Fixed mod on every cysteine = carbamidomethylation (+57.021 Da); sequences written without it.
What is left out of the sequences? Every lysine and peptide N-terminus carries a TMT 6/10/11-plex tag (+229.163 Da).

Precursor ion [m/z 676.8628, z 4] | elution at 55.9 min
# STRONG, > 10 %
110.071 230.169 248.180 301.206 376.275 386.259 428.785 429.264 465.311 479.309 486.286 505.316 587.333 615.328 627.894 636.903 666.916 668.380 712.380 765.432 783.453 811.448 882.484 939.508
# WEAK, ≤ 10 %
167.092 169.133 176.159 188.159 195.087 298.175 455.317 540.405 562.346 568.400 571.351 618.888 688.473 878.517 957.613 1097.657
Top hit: AQGEPVAGHES[+79.9663]PKIPYEK
Estimated probability: 0.99
Mods: phosphorylation on S11; Elemental formula: C110[13C]12H194N26[15N]3O37P; Monoisotopic mass: 2703.4242 Da; Precursor mass error: -0.8 ppm; Cleavages seen: 14 of 17; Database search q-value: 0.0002; Source protein: Protein transport protein Sec31A (SEC31A, O94979); Position in protein: 789-806; Order taken from the database: H9-S11, P12-K13
Identified fragments: {"110.07": "Imm-H", "167.09": "GH-CO internal", "195.09": "GH internal", "230.17": "whole tag", "301.21": "b1", "376.28": "y1", "429.26": "b2", "455.32": "PK internal", "486.29": "b3", "505.32": "y2", "568.40": "PKI internal", "587.33": "a4", "615.33": "b4", "666.92": "y7++", "668.38": "y3", "712.38": "b5", "765.43": "y4", "783.45": "a6", "811.45": "b6", "878.52": "y5", "882.48": "b7", "939.51": "b8"}

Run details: Species: Homo sapiens. Experimental condition: strain: KKU-213; material: biliary tract cancer cells; extract: IMAC phosphopeptide enrichment. The peptides come from proteins digested with trypsin. MS instrument: Q Exactive.